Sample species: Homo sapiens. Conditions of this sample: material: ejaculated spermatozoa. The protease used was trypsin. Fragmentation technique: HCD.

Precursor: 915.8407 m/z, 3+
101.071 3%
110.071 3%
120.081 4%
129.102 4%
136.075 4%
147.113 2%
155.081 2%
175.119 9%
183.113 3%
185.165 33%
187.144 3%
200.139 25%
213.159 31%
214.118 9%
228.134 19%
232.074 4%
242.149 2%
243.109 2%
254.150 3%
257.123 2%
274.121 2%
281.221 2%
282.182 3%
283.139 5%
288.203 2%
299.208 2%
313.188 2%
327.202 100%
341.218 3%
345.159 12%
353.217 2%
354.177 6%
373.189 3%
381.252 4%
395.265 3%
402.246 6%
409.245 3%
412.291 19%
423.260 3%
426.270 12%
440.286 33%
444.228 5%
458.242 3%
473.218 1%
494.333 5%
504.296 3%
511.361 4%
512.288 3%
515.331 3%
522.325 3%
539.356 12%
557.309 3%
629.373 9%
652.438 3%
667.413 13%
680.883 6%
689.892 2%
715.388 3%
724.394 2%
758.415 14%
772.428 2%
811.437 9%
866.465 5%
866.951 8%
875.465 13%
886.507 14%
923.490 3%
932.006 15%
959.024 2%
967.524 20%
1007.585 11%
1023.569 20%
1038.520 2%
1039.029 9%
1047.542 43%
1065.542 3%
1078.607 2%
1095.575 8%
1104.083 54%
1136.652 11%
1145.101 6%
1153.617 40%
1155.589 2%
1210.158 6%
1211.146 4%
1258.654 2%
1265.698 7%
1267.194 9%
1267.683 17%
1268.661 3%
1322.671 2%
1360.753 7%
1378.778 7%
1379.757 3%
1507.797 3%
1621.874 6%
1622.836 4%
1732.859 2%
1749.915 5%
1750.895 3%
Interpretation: IVNIVLC[+57.0215]AIQNELELHKENLNLR
Probability correct: 0.99
Molecular formula: C120H205N35O36S | Calculated monoisotopic mass: 2744.5007 Da | Explained intensity: 80% | Source protein: Fibrous sheath-interacting protein 2 (FSIP2, Q5CZC0) | Taxon: Homo sapiens | Precursor neutral mass: 2744.500 Da
Fragment ions: {"y1": 175.119, "y2": 288.203, "y3": 402.246, "y4": 515.331, "y5": 629.373, "y6": 758.415, "y7": 886.507, "y8": 1023.569, "y8 2+": 512.288, "y9": 1136.652, "y10": 1265.698, "y11": 1378.778, "y11 2+": 689.892, "y13": 1621.874, "y13 2+": 811.437, "y14": 1749.915, "y14 2+": 875.465, "y15 2+": 932.006, "y16 2+": 967.524, "y17 2+": 1047.542, "y18 2+": 1104.083, "y19 2+": 1153.617, "y20 2+": 1210.158, "b2": 213.159, "b3": 327.202, "b4": 440.286, "b5": 539.356, "b6": 652.438, "y11-H2O 2+": 680.883, "y14-NH3 2+": 866.951, "y15-NH3 2+": 923.490, "y17-NH3 2+": 1039.029, "y18-NH3 2+": 1095.575, "y19-NH3 2+": 1145.101, "b4-NH3": 423.260, "b5-NH3": 522.325, "a2": 185.165, "a3": 299.208, "a4": 412.291, "a5": 511.361, "internal NI-CO": 200.139, "internal VN": 214.118, "internal NI": 228.134, "internal C[+57.0215]A": 232.074, "internal IQ": 242.149, "internal QN": 243.109, "internal LC[+57.0215]": 274.121, "internal AIQ": 313.188, "internal LNL": 341.218, "internal LC[+57.0215]A": 345.159, "internal VLC[+57.0215]": 373.189, "internal VNIV": 426.270, "internal VLC[+57.0215]A": 444.228, "internal LC[+57.0215]AI": 458.242, "internal C[+57.0215]AIQ": 473.218, "imm Q": 101.071, "imm H": 110.071}